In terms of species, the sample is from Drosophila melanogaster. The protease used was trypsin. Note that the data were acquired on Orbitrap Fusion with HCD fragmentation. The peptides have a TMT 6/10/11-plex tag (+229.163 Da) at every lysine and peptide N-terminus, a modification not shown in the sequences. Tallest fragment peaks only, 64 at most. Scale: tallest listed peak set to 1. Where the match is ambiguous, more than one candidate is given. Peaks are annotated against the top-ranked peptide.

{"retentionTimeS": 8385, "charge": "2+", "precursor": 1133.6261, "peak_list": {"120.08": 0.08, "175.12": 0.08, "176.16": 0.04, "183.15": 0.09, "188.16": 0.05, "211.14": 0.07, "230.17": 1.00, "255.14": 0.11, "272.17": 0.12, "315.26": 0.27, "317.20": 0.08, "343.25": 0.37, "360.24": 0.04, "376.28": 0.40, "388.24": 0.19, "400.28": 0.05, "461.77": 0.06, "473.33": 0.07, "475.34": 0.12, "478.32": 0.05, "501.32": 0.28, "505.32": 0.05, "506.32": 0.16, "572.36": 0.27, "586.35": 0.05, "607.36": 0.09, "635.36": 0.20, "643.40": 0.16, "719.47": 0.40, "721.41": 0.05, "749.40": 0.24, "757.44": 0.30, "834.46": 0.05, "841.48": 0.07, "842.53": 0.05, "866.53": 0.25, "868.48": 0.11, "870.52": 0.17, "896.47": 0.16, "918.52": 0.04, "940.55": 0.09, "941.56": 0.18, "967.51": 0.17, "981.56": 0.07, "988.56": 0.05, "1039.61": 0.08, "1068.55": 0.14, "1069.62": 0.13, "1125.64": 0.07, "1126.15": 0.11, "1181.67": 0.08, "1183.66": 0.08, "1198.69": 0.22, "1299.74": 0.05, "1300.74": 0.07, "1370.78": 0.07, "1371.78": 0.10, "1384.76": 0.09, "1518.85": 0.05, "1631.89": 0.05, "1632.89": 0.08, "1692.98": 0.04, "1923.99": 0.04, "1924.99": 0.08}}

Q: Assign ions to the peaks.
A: {"y1": 175.12, "y2": 272.17, "y9": 988.56, "y11": 1198.69, "y12": 1299.74, "y13": 1370.78, "y15": 1631.89, "y17": 1923.99, "b1": 343.25, "b2": 506.32, "b3": 635.36, "b4": 749.40, "b5": 896.47, "b6": 967.51, "b7": 1068.55, "y2-NH3": 255.14, "y11-NH3": 1181.67, "a1": 315.26, "a2": 478.32, "a3": 607.36, "a4": 721.41, "a5": 868.48, "imm. F": 120.08, "whole tag": 230.17, "y12 isotope": 1300.74, "y13 isotope": 1371.78, "y15 isotope": 1632.89, "y17 isotope": 1924.99}

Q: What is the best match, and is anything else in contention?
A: IYENFATPLAGTFLNLPR, 0.99

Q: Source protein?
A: IP04672p (CG13513, Q4V6L7), residues 32 to 49.

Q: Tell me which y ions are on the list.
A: y1, y2, y9, y11, y12, y13, y15 and y17.